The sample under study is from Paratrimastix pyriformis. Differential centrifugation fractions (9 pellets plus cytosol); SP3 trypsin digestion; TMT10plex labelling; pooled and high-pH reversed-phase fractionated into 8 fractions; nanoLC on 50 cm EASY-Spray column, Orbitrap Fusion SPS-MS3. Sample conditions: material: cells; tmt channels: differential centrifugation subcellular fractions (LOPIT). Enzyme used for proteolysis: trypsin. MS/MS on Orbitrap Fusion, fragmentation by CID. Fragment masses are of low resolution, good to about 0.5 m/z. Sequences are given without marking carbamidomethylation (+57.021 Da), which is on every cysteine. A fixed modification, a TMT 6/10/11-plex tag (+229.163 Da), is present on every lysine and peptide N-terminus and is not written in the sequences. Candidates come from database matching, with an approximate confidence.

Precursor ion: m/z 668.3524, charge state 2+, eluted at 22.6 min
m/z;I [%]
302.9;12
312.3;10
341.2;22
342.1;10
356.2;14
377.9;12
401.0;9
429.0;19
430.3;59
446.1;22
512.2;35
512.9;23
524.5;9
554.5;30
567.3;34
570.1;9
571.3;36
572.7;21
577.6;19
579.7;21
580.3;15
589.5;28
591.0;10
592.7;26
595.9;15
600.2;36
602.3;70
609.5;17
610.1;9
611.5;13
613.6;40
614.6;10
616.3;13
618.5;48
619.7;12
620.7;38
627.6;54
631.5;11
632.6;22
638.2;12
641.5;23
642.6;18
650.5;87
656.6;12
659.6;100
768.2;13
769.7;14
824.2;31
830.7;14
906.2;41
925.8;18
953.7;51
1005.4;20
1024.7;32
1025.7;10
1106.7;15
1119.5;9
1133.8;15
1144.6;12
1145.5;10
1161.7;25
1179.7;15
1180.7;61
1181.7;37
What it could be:
* TVHQEEAHR - 99%
Modified residues: only the fixed ones; Molecular formula: C53[13C]4H91N18[15N]O18; Monoisotopic mass: 1334.6894 Da; Error: +0.6 ppm; Intensity explained: 31%; Bond coverage: 8 of 8; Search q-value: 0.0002; Protein match: Uncharacterized protein (PAPYR_7483, A0ABQ8UD57); Taxon: Paratrimastix pyriformis; Observed mass: 1334.690 Da; Residues the ladder does not order: none
Fragment matches:
- 312.3: y2
- 430.3: b2
- 512.2: y4
- 567.3: b3
- 641.5: y5
- 659.6: parent-H2O(2+)
- 824.2: b5
- 906.2: y7
- 953.7: b6
- 1005.4: y8
- 1024.7: b7
- 1025.7: b7 isotope
- 1144.6: b8-NH3
- 1145.5: b8-NH3 isotope
- 1161.7: b8